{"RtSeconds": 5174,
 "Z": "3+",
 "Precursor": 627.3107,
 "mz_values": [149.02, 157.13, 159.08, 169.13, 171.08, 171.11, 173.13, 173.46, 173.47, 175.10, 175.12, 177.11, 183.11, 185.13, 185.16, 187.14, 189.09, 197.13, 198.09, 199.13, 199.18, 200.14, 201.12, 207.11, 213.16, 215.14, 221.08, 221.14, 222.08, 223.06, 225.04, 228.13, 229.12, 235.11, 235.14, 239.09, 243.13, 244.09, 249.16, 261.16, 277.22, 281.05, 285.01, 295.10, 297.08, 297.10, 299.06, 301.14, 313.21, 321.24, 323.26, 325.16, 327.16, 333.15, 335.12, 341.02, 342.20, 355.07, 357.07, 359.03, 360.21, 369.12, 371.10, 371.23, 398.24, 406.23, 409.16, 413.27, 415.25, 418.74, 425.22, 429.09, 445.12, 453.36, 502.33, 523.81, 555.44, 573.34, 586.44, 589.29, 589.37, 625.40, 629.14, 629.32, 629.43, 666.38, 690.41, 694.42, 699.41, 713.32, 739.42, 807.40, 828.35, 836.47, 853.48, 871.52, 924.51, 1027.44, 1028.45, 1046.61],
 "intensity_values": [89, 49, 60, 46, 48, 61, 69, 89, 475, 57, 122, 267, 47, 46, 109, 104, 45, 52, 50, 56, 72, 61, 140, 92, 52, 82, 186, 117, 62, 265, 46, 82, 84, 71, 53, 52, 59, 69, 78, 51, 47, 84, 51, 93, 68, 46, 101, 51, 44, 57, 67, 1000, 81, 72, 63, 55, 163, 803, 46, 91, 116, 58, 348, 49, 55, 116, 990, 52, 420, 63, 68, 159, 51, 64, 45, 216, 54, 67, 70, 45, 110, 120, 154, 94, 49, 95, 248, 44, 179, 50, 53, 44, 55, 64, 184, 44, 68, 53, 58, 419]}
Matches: {"EHGLEFDQAYTSLLTR": 0.90}
Modified residues: none
Monoisotopic mass: 1878.9112 Da
Intensity explained: 8%
Bond coverage: 8 of 15
Precursor neutral mass: 1878.910 Da
Order not shown by the fragments: E1-F6, L13-T15
Fragment ions: 175.12 = y1; 502.33 = y4; 589.37 = y5; 690.41 = y6; 713.32 = b6; 828.35 = b7; 853.48 = y7; 924.51 = y8; 1027.44 = b9; 1028.45 = b9 M+1

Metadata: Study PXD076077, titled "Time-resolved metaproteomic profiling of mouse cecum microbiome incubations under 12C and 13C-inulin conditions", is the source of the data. The protease here was trypsin. Acquisition details: instrument Orbitrap Fusion, fragmentation HCD.